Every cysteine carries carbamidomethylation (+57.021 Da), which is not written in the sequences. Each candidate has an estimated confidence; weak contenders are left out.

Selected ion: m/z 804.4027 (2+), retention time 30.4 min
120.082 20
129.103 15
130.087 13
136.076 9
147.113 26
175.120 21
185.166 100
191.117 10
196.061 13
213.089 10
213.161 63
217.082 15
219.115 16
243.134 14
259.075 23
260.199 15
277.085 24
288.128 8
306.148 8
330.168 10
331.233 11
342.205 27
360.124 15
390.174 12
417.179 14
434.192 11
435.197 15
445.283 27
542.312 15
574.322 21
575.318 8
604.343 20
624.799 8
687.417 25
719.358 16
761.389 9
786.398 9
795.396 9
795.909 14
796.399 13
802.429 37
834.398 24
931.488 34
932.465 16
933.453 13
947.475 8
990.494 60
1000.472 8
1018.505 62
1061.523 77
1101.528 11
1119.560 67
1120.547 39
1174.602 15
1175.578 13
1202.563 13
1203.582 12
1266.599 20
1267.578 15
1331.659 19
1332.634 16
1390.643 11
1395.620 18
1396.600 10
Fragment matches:
  147.113 y1
  260.199 y2
  331.233 y3
  445.283 y4
  574.322 y5
  687.417 y6
  802.429 y7
  931.488 y8
  1018.505 y9
  1119.560 y10
  1266.599 y11
  1395.620 y12
  213.161 b2
  342.205 b3
  129.103 y1-H2O
  130.087 y1-NH3
  1101.528 y10-H2O
  624.799 y11-H2O²⁺
  185.166 a2
  795.396 precursor-H2O²⁺
  217.082 internal SE
  243.134 internal LE
  259.075 internal EM(ox)-H2O
  277.085 internal EM(ox)
  390.174 internal LEM(ox)
Interpretation: VLEM(ox)TSEDLENALK (very high, 99%)
Modified residues: oxidation on M4; Elemental formula: C67H114N16O27S; Mass error: +9.2 ppm; Share of listed intensity explained: 52%; Bonds covered: 12 of 13; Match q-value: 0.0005; Neutral mass: 1606.791 Da; Termini: one end was not made by the enzyme

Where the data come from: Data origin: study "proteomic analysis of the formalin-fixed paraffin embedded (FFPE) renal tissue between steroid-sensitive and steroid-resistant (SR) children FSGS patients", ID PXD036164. The origin of the sample is Homo sapiens. Conditions of this sample: material: kidney biopsy, formalin-fixed paraffin-embedded; clinical group: focal segmental glomerulosclerosis (children). Digestion was done with trypsin. Instrument: Q Exactive HF (fragmentation by HCD).